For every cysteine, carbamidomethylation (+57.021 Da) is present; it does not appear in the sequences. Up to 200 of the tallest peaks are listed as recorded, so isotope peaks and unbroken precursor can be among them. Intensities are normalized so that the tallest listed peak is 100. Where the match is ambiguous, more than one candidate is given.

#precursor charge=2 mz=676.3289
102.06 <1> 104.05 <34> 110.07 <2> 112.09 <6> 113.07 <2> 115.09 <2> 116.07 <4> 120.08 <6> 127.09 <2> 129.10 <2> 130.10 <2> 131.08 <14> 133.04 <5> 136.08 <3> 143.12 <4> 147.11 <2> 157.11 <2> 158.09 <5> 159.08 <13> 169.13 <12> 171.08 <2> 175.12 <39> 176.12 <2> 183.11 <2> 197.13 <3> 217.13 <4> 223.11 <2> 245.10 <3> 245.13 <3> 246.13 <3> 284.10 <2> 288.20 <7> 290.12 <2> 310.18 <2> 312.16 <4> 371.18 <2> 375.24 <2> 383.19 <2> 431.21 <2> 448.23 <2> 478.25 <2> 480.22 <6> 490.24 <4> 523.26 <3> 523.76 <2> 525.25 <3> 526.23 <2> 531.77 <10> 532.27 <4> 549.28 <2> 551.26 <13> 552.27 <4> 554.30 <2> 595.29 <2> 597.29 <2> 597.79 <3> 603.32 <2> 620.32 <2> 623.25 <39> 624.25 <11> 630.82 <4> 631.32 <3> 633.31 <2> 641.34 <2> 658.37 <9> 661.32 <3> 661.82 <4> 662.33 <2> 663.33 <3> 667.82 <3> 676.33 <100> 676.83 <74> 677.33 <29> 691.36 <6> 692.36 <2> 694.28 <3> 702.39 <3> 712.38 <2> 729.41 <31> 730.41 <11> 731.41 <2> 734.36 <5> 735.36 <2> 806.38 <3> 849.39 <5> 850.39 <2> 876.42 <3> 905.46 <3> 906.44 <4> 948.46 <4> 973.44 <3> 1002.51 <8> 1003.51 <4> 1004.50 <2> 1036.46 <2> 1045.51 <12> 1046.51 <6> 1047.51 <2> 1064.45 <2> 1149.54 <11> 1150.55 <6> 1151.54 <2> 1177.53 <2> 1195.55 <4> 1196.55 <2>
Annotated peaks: 175.12 [y1 +R] | 288.20 [y2 +L] | 448.23 [y3 +C] | 658.37 [y5 +PL] | 729.41 [y6 +A] | 531.77 [y9++ +PVD[+21.9819]] | 597.29 [y10++ +M] | 159.08 [b2 +SA] | 290.12 [b3 +M] | 623.25 [b6 +PVD[+21.9819]] | 694.28 [b7 +A] | 1064.45 [b10 +PLC] | 1177.53 [b11 +L] | 157.11 [y1-H2O] | 158.09 [y1-NH3] | 431.21 [y3-NH3] | 641.34 [y5-NH3] | 712.38 [y6-NH3] | 849.39 [y7-NH3] | 948.46 [y8-NH3] | 1045.51 [y9-NH3] | 523.26 [y9-NH3++] | 131.08 [a2] | 1036.46 [a10] | 1149.54 [a11] | 667.82 [prec-NH3++] | 676.33 [prec++] | 169.13 [internal PV-CO] | 197.13 [internal PV] | 371.18 [internal PLC] | 104.05 [Imm-M] | 112.09 [Imm-R-NH3] | 133.04 [Imm-C(cam)] | 176.12 [y1 13C] | 532.27 [y9++ 13C] | 597.79 [y10++ 13C] | 624.25 [b6 13C] | 676.83 [prec++ 13C] | 677.33 [prec++ 13C2] | 730.41 [y6 13C] | 731.41 [y6 13C2] | 850.39 [y7-NH3 13C] | 1046.51 [y9-NH3 13C] | 1047.51 [y9-NH3 13C2] | 1150.55 [a11 13C] | 1151.54 [a11 13C2]
Shortlist:
1. SAMPVDAPLCLR and a sodium ion in place of a proton (+21.982 Da), position not fixed by the fragments - good, 90%
From protein: Fibromodulin (Fmod, P50608)
Taxon: Mus musculus

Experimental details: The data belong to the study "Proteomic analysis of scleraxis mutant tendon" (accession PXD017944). Organism(s): Mus musculus. Conditions of this sample: material: plantaris tendon; genotype: wild type; treatment: mechanical overload; time: 14 days overload; extract: 4 M guanidine-HCl soluble fraction. The enzyme used for digestion was trypsin. Spectra from Q Exactive.